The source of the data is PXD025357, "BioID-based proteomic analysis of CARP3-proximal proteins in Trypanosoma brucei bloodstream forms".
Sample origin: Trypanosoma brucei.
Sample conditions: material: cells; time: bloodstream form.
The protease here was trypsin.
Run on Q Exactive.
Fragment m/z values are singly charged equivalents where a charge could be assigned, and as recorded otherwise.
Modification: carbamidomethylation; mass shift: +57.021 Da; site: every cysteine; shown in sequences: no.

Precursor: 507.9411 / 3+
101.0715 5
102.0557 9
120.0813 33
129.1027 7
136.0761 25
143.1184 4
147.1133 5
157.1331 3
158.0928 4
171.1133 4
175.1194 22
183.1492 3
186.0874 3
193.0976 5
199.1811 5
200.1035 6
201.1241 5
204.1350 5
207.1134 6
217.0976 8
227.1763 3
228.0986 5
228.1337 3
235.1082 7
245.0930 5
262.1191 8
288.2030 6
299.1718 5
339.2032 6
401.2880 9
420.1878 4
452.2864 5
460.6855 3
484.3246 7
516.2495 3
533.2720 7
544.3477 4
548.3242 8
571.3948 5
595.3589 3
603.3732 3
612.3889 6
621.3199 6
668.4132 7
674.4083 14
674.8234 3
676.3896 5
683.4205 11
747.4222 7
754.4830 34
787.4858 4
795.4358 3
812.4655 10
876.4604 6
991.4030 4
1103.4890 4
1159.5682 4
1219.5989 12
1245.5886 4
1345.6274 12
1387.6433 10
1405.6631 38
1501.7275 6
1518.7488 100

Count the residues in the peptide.
13 amino acid residues.

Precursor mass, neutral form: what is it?
By the relation M = (m/z − 1.00728) × 3, M is 1520.801 Da.

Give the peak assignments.
136.0761 -> Imm-Y | 175.1194 -> y1 | 683.4205 -> y6-CH4SO | 812.4655 -> y7-CH4SO | 401.2880 -> y3 | 102.0557 -> Imm-E | 548.3242 -> y4 | 217.0976 -> b2-H2O | 747.4222 -> y6 | 484.3246 -> y4-CH4SO | 235.1082 -> b2 | 533.2720 -> b5 | 288.2030 -> y2 | 612.3889 -> y5-CH4SO | 207.1134 -> a2 | 876.4604 -> y7 | 299.1718 -> int(ALN) | 676.3896 -> y5 | 101.0715 -> Imm-Q | 158.0928 -> y1-NH3 | 516.2495 -> b5-NH3

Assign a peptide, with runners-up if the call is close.
  YALNALEAQM(ox)ILR (0.99)

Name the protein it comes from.
40S ribosomal protein S4 (Tb11.02.1085, Q386F2), residues 51 to 63.